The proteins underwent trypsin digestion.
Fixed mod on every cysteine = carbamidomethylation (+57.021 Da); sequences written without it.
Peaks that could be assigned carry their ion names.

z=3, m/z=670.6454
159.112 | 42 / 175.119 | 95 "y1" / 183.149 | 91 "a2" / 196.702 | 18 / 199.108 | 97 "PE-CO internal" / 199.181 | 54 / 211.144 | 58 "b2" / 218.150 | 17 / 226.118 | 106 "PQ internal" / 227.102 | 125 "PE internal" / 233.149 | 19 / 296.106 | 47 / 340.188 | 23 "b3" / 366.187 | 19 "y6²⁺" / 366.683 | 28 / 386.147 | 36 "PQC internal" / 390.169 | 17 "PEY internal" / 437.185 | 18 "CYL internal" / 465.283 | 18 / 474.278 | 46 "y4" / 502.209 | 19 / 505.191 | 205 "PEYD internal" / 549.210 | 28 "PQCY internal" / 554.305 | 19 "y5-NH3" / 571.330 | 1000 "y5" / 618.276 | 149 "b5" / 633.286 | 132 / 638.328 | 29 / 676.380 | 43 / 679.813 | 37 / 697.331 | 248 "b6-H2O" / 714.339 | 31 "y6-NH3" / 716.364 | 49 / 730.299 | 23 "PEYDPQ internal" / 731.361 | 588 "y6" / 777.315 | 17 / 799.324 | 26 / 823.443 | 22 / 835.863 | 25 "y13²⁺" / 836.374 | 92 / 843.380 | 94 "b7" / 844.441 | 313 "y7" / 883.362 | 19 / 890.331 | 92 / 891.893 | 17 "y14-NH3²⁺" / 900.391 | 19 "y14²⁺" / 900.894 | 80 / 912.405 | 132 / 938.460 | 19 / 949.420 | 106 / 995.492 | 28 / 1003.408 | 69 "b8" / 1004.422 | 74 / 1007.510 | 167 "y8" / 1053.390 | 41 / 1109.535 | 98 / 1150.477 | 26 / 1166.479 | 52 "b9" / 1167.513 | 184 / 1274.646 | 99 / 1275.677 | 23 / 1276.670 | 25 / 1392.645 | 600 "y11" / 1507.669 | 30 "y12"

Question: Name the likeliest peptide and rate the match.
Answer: LPEYDPQCYLCPGNKR, probability 0.99

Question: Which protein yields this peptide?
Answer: Galactose-1-phosphate uridylyltransferase (SMACR_01148, A0A8S8ZRW1), residues 45 to 60.

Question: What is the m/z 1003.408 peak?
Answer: m/z 1003.408 is assigned as b8, that is, the first 8 residues (LPEYDPQC), charge 1+.